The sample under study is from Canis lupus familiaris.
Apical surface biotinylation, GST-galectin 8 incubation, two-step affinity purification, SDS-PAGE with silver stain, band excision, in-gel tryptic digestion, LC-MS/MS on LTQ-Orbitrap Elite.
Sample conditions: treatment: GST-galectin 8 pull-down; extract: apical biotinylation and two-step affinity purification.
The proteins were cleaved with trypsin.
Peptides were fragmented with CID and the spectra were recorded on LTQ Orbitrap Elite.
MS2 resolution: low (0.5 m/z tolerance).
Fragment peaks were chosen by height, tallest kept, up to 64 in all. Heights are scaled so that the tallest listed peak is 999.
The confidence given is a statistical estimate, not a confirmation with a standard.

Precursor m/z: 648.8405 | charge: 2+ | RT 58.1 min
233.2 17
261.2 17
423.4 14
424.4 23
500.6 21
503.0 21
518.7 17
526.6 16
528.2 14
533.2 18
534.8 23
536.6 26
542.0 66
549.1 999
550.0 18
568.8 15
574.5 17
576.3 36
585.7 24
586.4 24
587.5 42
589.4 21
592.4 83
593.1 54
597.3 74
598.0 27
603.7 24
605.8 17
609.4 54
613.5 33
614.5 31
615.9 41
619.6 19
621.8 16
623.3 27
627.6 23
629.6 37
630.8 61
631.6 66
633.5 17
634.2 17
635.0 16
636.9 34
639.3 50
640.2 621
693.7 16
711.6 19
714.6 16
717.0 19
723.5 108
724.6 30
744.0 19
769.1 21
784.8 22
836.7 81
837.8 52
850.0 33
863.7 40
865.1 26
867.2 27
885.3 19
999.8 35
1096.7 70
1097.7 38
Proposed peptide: LSPYIHYTFR
ID confidence: 99%
Elemental formula: C63H89N15O15
Mass error: +0.1 ppm
Matched intensity: 60%
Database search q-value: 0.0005
Source protein: Neural cell adhesion molecule L1 (L1CAM, A0A8P0TCY1)
Protein positions: 854-863
Protein's organism: Canis lupus
Neutral mass: 1295.666 Da
Fragment ions: 500.6 -> y_7++, 549.1 -> y_8++, 586.4 -> y_4, 592.4 -> y_9++, 640.2 -> precursor-H2O++, 723.5 -> y_5, 724.6 -> y_5 M+1, 836.7 -> y_6, 837.8 -> y_6 M+1, 999.8 -> y_7, 1096.7 -> y_8, 1097.7 -> y_8 M+1